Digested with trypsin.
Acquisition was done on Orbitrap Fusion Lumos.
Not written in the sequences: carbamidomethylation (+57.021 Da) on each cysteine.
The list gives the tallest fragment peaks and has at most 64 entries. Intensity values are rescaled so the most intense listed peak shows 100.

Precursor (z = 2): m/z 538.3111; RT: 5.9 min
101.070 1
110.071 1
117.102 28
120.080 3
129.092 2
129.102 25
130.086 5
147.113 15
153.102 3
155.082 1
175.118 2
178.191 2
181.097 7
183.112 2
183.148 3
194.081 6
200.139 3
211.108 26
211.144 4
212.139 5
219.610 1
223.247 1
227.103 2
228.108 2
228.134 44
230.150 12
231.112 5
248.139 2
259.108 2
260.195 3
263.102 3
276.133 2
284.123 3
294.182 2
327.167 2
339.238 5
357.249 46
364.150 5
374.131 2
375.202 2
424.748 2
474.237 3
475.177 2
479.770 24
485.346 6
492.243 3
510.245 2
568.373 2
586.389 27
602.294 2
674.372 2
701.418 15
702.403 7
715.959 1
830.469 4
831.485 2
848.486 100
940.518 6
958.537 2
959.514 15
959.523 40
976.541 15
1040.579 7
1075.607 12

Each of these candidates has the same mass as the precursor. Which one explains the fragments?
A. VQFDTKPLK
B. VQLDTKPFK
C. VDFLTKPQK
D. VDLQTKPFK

Option A, VQFDTKPLK. b and y ions with a match: 11 for A, 6 for B, 2 for C and 3 for D.

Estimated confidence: 99%
Identified fragments:
mz,ion
101.070,imm Q
120.080,imm F
129.102,y1-H2O
130.086,y1-NH3
147.113,y1
183.148,int(PL-CO)
200.139,a2
211.108,b2-NH3
211.144,int(PL)
212.139,int(TK-H2O)
228.134,b2
230.150,int(TK)
248.139,int(QF-CO)
260.195,y2
263.102,int(FD)
276.133,int(QF)
339.238,y3-H2O
357.249,y3
364.150,int(FDT)
375.202,b3
424.748,y7 2+
479.770,y8-H2O 2+
485.346,y4
492.243,int(FDTK)
586.389,y5
701.418,y6
830.469,y7-H2O
848.486,y7
958.537,y8-H2O
959.523,y8-NH3
976.541,y8
1075.607,p